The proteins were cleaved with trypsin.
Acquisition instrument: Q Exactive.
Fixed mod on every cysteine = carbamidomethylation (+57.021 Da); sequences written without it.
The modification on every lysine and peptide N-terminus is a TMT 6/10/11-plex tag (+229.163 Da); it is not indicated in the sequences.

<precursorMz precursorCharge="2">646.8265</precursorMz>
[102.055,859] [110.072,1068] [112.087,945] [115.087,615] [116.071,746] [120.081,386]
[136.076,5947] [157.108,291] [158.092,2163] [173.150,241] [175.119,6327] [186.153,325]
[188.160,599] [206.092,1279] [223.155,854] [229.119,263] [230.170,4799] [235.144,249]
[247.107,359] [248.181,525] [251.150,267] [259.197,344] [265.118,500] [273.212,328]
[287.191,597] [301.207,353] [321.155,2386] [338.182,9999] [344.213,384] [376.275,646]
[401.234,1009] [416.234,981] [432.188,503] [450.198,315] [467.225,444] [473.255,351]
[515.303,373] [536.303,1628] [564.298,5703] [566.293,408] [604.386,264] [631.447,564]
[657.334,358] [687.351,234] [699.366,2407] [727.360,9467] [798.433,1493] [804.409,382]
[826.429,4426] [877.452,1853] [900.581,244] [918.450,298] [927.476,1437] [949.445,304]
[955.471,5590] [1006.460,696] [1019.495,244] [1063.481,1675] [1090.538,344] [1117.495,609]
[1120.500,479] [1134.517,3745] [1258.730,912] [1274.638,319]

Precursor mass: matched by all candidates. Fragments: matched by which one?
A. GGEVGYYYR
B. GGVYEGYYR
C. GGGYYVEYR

GGGYYVEYR, choice C.

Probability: 0.99
Fragment matches: immonium E at 102.055, immonium R-NH3 at 112.087, immonium Y at 136.076, y1-H2O at 157.108, y1-NH3 at 158.092, y1 at 175.119, internal-VE at 229.119, whole tag at 230.170, a1 at 259.197, b1 at 287.191, y2-NH3 at 321.155, y2 at 338.182, b2 at 344.213, b3 at 401.234, y3-NH3 at 450.198, y3 at 467.225, a4 at 536.303, b4 at 564.298, y4 at 566.293, a5 at 699.366, b5 at 727.360, a6 at 798.433, b6 at 826.429, a7 at 927.476, y7 at 949.445, b7 at 955.471, y8 at 1006.460